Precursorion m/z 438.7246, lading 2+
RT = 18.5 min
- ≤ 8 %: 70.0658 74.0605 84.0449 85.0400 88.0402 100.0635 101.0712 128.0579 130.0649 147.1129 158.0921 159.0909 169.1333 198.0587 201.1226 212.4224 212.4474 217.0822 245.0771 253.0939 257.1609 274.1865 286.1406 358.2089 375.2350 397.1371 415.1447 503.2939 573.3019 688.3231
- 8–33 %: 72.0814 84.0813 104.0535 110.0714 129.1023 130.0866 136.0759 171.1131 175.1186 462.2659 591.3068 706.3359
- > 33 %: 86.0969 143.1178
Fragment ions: 72.0814 [V immonium], 74.0605 [T immonium], 84.0449 [E-H2O immonium], 86.0969 [L/I immonium], 88.0402 [D immonium], 143.1178 [a2], 158.0921 [y1-NH3], 171.1131 [b2], 175.1186 [y1], 201.1226 [internal-TV], 217.0822 [internal-ES], 245.0771 [internal-DE], 257.1609 [y2-NH3], 274.1865 [y2], 286.1406 [b3], 358.2089 [y3-NH3], 375.2350 [y3], 462.2659 [y4], 573.3019 [y5-H2O], 591.3068 [y5], 688.3231 [y6-H2O], 706.3359 [y6]
Best hit: GLDESTVR
Chance of being right: 99%
Chemical formula: C35H61N11O15 | Monoisotopic mass: 875.4349 Da | Bond coverage: 6 of 7 | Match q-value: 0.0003 | Protein: Iron-regulated ABC transporter membrane component SufB (SAMN04488557_0942, A0A1I7N0G8) | Neutral mass: 875.435 Da | Residues the ladder does not order: G1-L2

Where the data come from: Taxonomy: Hyphomicrobium sp. MC8b. Experimental condition: strain: MC8b; material: cells; medium: mineral minimal medium; time: exponential phase; genome: PRJEB40967. Digestion: trypsin. For these measurements the instrument was Q Exactive HF.